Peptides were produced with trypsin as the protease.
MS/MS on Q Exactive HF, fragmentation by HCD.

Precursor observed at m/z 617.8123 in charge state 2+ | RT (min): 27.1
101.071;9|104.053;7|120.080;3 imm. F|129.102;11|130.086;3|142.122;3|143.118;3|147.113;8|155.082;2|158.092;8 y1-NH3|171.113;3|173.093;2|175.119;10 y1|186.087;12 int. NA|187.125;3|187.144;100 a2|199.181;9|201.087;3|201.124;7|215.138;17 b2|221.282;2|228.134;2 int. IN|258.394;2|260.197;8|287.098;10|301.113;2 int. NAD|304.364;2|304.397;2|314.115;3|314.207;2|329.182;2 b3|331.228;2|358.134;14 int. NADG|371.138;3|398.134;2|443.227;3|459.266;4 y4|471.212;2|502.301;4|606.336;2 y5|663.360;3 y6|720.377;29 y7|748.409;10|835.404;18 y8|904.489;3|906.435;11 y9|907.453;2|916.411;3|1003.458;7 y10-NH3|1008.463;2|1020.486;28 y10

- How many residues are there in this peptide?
  The peptide has 12 residues.

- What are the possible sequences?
  TINADGGFGNIR (secure)